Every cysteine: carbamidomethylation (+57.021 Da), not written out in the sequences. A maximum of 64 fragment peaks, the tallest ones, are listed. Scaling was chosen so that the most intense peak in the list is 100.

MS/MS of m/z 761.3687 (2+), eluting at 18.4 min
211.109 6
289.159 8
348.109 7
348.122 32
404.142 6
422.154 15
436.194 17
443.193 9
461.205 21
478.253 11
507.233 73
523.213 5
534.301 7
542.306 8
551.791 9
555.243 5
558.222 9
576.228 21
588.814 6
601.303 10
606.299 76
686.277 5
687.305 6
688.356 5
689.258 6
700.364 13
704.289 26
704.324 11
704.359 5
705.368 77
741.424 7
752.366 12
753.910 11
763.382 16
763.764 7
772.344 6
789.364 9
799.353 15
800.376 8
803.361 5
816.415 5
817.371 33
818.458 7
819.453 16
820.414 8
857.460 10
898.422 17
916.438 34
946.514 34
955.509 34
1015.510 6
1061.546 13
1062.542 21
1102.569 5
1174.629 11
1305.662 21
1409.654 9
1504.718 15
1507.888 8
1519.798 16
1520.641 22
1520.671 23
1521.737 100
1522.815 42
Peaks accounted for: 289.159: y(3) | 436.194: y(4) | 507.233: y(5) | 606.299: y(6) | 705.368: y(7) | 818.458: y(8) | 946.514: y(9) | 1061.546: y(10) | 1174.629: y(11) | 1305.662: y(12) | 348.122: b(3) | 461.205: b(4) | 576.228: b(5) | 704.289: b(6) | 817.371: b(7) | 916.438: b(8) | 1015.510: b(9) | 542.306: y(6)-CH4SO | 688.356: y(7)-NH3 | 443.193: b(4)-H2O | 558.222: b(5)-H2O | 686.277: b(6)-H2O | 799.353: b(7)-H2O | 898.422: b(8)-H2O | 752.366: precursor-H2O++ | 1521.737: precursor
Best hit: SEMLDQLVVAM[Oxidation]GGR
How sure: confident, 99%
Competing matches: none close
Calculated monoisotopic mass: 1520.7327 Da | Intensity explained: 62% | Cleavages seen: 10 of 13 | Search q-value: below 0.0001 | Protein: ATP-dependent zinc metalloprotease FtsH (ftsH, B2UMY1) | Location: 601-614 | Taxon: Akkermansia muciniphila | Observed mass: 1520.723 Da

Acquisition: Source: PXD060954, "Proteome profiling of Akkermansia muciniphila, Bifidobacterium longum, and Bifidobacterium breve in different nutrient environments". The origin of the sample is Akkermansia muciniphila ATCC BAA-835. Proteins were digested with trypsin. Acquired on timsTOF Pro.